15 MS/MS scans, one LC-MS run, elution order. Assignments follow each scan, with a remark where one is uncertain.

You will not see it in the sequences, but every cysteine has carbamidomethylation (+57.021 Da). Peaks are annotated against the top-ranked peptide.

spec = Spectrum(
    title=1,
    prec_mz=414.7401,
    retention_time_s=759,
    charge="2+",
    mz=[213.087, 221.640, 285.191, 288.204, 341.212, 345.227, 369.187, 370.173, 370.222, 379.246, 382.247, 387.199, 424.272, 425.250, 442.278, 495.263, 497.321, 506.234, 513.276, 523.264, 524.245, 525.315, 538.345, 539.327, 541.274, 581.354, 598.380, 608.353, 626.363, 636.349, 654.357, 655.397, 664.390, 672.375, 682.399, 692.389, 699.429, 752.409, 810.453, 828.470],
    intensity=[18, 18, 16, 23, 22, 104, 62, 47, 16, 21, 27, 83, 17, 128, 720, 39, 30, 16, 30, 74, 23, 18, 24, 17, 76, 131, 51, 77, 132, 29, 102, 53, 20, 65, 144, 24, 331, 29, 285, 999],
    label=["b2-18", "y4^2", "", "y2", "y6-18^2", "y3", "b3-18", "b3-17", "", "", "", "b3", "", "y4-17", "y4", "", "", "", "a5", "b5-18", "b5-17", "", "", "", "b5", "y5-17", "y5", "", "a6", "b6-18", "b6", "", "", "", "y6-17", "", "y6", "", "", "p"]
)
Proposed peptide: ETRPGLR
Assignment confidence: 99%
Competing matches: none in contention

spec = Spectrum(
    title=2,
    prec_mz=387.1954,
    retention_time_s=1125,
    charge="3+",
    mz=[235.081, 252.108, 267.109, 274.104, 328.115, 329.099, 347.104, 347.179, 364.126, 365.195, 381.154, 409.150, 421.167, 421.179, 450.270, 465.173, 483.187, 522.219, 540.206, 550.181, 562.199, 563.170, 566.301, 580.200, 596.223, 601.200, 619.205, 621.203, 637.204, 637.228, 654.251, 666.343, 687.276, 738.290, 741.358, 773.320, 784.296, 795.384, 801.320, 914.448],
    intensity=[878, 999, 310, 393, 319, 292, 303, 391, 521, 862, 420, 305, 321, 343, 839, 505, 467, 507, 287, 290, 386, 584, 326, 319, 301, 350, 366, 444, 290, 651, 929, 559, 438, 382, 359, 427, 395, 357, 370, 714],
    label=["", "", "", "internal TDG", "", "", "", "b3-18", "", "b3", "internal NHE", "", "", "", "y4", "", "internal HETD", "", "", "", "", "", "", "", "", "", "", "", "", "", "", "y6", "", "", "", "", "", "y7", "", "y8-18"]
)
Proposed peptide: INHETDGFVK
Assignment confidence: 90%
Competing matches: none in contention

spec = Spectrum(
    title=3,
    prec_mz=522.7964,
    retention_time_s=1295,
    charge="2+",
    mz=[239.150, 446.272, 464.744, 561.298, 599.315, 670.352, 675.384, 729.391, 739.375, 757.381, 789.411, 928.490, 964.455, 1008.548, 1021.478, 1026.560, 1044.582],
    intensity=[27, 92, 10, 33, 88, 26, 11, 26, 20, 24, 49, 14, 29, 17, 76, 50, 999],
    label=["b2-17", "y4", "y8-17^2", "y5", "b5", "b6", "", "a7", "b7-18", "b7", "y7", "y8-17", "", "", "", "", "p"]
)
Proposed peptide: VRDLDASLR
Assignment confidence: 99%
Competing matches: none in contention

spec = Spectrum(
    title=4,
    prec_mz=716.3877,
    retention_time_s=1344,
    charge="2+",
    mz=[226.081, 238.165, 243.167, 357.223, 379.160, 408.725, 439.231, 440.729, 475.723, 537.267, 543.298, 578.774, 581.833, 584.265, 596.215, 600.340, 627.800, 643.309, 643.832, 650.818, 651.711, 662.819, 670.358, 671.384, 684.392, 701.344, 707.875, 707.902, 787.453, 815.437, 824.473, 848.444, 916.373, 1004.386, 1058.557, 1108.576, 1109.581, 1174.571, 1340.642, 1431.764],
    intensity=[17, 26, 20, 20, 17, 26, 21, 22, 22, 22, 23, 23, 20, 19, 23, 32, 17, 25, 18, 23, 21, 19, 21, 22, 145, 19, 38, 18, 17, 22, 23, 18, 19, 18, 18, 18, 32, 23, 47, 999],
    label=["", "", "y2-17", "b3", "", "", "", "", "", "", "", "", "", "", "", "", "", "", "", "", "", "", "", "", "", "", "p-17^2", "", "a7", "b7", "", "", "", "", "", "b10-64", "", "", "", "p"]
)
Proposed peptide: LSRPM[Oxidation]TINQDLK
Assignment confidence: 60%
Competing matches: none in contention

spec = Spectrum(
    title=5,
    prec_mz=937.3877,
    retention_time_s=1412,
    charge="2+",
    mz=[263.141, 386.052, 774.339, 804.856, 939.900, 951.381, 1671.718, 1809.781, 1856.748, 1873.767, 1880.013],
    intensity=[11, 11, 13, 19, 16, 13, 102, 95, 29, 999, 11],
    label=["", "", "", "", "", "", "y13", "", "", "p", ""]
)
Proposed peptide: SDYRPSEDEPFM[Oxidation]NDR
Assignment confidence: 60%
Competing matches: none in contention

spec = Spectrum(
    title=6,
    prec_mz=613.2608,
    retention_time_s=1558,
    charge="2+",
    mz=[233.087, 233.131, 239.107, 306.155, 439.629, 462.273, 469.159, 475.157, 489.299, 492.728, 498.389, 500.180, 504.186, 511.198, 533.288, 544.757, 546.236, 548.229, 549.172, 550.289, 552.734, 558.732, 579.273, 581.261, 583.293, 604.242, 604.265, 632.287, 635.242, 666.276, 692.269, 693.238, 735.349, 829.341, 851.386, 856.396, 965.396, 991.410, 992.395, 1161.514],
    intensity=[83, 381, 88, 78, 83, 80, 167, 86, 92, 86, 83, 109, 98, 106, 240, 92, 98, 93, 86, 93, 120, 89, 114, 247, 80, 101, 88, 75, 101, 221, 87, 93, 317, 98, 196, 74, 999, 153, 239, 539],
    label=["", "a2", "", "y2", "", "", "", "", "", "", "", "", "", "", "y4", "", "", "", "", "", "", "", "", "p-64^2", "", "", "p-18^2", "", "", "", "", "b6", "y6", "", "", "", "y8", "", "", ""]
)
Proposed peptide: M[Oxidation]IDDSDLNMR
Assignment confidence: 90%
Competing matches: none in contention

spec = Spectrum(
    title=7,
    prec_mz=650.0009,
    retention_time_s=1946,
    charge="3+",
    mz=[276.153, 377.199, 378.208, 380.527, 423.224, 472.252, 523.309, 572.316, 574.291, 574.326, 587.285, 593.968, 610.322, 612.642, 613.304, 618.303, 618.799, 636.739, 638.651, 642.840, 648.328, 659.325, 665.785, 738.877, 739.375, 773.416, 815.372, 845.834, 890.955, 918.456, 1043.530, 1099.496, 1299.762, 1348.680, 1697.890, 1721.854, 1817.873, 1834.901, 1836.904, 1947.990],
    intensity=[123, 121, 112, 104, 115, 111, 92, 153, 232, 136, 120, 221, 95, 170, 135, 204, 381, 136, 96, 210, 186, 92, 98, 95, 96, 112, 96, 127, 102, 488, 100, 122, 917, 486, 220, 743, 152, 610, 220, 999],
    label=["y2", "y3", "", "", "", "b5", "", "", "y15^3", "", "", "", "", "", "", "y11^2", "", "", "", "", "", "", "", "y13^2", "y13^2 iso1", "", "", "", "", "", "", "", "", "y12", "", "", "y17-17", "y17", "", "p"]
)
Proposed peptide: IGGPFQLTDM[Oxidation]NGKPVTEK
Assignment confidence: 90%
Competing matches: none in contention

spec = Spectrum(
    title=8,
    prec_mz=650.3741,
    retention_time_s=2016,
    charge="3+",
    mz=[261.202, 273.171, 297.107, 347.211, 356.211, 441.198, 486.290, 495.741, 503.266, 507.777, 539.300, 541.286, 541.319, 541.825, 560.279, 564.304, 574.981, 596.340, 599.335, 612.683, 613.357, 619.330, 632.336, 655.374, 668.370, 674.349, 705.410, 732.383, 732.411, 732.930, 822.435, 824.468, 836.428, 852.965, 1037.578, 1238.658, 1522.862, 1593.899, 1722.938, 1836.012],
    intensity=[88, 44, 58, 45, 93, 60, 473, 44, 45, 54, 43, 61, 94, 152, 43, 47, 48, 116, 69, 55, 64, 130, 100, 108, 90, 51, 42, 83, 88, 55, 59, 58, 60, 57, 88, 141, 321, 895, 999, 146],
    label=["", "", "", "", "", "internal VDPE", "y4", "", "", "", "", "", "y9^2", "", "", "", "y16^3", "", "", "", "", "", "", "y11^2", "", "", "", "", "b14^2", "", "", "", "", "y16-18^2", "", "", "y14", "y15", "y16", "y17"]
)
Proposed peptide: LLEAGGVLDKRPVDPELK
Assignment confidence: 90%
Competing matches: none in contention

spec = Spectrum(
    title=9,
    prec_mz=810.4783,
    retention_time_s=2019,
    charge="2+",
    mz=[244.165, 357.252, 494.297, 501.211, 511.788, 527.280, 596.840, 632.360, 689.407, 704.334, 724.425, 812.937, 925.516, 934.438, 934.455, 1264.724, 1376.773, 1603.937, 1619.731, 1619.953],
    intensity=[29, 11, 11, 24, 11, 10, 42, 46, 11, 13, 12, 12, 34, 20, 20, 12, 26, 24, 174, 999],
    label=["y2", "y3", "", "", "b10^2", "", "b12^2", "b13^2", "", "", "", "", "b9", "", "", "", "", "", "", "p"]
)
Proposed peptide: IEGARPTVTPLGAIPK
Assignment confidence: 90%
Competing matches: none in contention

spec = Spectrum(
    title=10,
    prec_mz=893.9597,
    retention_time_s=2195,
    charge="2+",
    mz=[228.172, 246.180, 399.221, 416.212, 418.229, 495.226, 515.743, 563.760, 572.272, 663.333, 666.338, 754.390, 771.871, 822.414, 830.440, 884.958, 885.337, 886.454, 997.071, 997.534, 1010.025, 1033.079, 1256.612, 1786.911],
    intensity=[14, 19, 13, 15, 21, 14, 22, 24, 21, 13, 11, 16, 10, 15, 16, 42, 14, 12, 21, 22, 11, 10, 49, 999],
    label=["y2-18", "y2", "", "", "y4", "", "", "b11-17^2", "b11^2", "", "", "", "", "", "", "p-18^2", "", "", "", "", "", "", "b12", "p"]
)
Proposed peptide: RSGPGQSEVMNIIGDVK
Assignment confidence: 90%
Competing matches: none in contention

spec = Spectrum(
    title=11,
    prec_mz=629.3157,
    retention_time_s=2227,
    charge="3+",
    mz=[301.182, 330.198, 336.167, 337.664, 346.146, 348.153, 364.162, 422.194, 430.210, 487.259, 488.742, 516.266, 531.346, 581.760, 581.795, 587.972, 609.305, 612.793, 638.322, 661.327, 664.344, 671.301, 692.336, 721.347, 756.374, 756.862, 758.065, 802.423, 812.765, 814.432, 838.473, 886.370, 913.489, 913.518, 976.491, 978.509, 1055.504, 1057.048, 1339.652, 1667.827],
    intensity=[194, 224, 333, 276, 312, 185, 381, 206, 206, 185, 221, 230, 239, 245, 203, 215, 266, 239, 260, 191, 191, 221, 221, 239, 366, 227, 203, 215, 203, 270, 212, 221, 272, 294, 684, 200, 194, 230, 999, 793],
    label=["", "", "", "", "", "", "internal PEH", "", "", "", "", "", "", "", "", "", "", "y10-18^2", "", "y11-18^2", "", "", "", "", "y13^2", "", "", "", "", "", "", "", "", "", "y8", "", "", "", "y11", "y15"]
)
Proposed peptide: AFGVTAPEHPEIM[Oxidation]AMLR
Assignment confidence: 60%
Competing matches: AFGVTAPEHPEIMAM[Oxidation]LR (prob. 25%)
The peaks do not settle the modification site.

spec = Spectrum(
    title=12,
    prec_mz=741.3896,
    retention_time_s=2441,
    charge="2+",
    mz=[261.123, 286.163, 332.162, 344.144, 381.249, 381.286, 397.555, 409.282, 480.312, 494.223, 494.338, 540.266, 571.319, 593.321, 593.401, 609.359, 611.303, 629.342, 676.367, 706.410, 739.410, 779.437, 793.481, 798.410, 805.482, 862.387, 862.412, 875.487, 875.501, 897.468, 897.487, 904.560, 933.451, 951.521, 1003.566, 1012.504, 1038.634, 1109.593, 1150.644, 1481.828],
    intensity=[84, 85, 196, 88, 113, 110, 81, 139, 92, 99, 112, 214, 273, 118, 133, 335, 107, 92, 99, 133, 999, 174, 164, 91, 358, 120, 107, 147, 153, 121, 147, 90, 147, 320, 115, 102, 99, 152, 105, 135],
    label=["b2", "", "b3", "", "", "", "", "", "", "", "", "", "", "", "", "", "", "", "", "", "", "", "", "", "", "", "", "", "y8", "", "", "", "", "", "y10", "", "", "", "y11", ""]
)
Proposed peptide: M[Oxidation]LAFGAPIAGLNYK
Assignment confidence: 90%
Competing matches: none in contention

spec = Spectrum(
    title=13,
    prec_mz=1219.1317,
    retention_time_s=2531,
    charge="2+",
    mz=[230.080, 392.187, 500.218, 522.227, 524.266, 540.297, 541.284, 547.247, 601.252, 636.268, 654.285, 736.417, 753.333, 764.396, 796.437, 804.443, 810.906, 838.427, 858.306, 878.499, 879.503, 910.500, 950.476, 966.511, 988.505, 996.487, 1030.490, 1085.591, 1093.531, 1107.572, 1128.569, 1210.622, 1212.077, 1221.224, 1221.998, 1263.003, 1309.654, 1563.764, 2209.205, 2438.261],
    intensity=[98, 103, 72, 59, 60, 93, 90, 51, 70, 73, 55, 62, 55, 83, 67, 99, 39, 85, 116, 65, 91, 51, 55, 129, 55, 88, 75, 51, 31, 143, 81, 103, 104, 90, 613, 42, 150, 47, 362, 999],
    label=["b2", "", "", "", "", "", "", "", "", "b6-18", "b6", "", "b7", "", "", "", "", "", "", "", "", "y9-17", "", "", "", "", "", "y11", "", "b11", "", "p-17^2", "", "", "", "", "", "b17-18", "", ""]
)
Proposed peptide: DNPPTEVLVAAGSTGTAPATADLLR
Assignment confidence: 60%
Competing matches: none in contention

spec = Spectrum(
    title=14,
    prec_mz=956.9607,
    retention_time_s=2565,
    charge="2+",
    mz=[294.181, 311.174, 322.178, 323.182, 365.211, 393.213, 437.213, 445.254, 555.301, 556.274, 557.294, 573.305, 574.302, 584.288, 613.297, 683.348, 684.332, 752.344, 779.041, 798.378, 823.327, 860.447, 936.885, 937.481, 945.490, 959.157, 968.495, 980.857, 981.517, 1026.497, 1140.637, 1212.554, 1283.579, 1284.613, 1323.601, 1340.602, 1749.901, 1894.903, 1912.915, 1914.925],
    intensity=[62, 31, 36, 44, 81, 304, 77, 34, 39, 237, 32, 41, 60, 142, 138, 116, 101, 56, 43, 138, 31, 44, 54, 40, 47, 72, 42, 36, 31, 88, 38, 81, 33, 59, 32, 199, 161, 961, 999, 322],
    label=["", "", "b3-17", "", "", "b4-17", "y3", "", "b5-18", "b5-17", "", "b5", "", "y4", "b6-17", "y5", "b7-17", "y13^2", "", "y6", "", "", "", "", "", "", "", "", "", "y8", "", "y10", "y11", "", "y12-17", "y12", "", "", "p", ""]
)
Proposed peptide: QPLAYGAGEEVDVFFDR
Assignment confidence: 99%
Competing matches: none in contention

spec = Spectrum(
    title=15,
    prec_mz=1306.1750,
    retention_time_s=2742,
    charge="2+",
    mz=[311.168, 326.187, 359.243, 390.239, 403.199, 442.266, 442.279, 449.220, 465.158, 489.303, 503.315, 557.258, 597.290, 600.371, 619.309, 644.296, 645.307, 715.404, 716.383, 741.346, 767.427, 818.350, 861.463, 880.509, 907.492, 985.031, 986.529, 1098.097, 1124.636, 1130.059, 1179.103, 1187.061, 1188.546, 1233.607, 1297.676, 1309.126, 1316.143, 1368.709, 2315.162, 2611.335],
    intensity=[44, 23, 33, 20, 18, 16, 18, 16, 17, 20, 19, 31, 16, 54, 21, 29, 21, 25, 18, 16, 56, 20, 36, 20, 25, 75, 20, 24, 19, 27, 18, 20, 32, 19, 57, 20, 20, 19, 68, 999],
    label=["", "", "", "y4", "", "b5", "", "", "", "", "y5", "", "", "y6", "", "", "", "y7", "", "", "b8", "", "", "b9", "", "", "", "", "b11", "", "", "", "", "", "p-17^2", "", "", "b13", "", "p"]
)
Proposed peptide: AIAVSPEVILMDEPCSALDPIATAK
Assignment confidence: 90%
Competing matches: none in contention

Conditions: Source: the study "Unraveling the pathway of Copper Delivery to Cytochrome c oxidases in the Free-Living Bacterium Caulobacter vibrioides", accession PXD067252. Sample organism: Caulobacter vibrioides NA1000. Experimental condition: strain: NA1000; material: whole cells. The digesting enzyme was trypsin. The mass spectrometer was timsTOF Pro.